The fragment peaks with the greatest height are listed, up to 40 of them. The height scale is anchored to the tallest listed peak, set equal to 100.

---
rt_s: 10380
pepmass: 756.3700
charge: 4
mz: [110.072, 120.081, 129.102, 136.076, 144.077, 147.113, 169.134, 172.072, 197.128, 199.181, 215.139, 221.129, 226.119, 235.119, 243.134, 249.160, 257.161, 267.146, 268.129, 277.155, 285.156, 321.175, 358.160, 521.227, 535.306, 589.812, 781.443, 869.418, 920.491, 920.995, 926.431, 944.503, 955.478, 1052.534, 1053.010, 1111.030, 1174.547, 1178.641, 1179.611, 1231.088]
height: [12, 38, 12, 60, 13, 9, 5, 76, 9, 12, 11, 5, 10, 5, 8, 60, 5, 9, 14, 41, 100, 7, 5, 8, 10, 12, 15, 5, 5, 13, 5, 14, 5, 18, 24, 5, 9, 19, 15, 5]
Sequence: NGILYLEDPVN[Deamidated]HEWYPHYFVLTSSK
Estimated confidence: 80%
Could also be: NGILYLEDPVNHEWYPHYFVLTSSK picked at isotope +1 (prob. 10%)
The 1 Da shift has two readings: isotope or deamidation.
Protein: 1-phosphatidylinositol 4,5-bisphosphate phosphodiesterase gamma-1 (PLCG1, P19174) | Precursor neutral mass: 3021.451 Da
Fragment ions (first sequence):
110.072	imm(H)
120.081	imm(F)
129.102	y(1)-H2O+
136.076	imm(Y)
144.077	a(2)+
147.113	y(1)+
169.134	internal PV-CO
172.072	b(2)+
197.128	internal PV
215.139	internal LT
235.119	internal PH
243.134	internal LE
249.160	internal LY-CO
257.161	a(3)+
267.146	b(3)-H2O+
268.129	b(3)-NH3+
277.155	internal LY
285.156	b(3)+
321.175	y(3)+
358.160	internal LED
521.227	internal YLED
535.306	y(5)+
589.812	y(10)++
781.443	y(7)+
944.503	y(8)+
1053.010	y(17)++

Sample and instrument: Derived from Homo sapiens. Sample conditions: strain: MCF7; material: cell line. Cleaved with trypsin. Fragmented by HCD.